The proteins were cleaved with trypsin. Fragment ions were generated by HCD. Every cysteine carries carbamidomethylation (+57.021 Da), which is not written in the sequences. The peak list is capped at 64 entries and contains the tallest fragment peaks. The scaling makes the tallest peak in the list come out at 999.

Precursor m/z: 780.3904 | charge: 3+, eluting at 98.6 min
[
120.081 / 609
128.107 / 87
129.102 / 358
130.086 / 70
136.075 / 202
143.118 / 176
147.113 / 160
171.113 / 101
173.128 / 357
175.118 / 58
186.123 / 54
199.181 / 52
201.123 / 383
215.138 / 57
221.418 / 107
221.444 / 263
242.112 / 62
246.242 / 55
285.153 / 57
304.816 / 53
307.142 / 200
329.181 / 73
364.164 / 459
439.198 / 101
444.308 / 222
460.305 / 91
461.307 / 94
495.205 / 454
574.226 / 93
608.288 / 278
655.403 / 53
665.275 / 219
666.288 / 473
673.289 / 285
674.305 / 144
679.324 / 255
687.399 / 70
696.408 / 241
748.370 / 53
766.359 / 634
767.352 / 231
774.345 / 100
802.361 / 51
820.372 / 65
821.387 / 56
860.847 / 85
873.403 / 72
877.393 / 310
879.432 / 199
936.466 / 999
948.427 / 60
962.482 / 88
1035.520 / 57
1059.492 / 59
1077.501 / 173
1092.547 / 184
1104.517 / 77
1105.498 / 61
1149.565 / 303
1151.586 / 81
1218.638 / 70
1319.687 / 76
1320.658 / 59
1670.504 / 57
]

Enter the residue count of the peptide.
24 residues in total.

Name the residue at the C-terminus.
Lysine, K.

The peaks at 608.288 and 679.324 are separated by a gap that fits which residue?
That is a gap of 71.036, so it matches alanine (A) (residue mass 71.037).

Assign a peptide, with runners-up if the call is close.
VTPGSTCAVFGLGGVGLSAIMGCK
ID confidence: 0.99

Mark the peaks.
120.081  F immonium
129.102  y1-H2O
130.086  y1-NH3
143.118  int. AV-CO
147.113  y1
171.113  int. AV
173.128  a2
201.123  b2
242.112  int. PGS
285.153  int. GLGG
307.142  y2
329.181  int. GLSA
364.164  y3
495.205  y4
574.226  int. PGSTCA
608.288  y5
679.324  y6
766.359  y7
774.345  b8
873.403  b9
879.432  y8
936.466  y9
1035.520  y10
1059.492  b11-H2O
1077.501  b11
1092.547  y11
1149.565  y12
1319.687  y14

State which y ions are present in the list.
y1, y2, y3, y4, y5, y6, y7, y8, y9, y10, y11, y12 and y14.

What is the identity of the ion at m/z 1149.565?
The ion at m/z 1149.565 is y12, corresponding to the last 12 residues (GGVGLSAIMGCK), charge 1+.

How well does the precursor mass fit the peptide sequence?
Expected m/z 780.3901; deviation +0.4 ppm.

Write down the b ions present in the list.
b2, b8, b9 and b11.